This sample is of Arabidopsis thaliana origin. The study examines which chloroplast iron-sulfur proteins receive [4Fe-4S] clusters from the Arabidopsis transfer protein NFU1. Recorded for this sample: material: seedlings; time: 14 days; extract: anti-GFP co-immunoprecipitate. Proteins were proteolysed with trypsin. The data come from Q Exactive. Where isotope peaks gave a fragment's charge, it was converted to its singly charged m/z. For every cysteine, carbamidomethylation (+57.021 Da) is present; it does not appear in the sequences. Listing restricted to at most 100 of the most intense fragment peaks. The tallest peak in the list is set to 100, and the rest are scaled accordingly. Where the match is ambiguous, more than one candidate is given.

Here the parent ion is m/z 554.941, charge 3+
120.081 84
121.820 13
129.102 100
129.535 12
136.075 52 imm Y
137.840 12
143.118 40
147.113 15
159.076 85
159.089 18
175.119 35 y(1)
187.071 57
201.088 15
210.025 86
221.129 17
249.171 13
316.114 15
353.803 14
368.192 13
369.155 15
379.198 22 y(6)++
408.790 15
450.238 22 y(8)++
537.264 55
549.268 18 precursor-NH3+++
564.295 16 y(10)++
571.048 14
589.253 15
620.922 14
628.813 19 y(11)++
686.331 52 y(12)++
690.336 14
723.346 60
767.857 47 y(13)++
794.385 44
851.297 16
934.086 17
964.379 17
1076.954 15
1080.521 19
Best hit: KYDEIDAAPEERAR (99%)
Elemental formula: C70H111N21O26
Monoisotopic mass: 1661.8009 Da
Bonds covered: 7 of 13
Precursor neutral mass: 1661.801 Da
Residues whose order the peaks leave open: I5-D6, P9-A13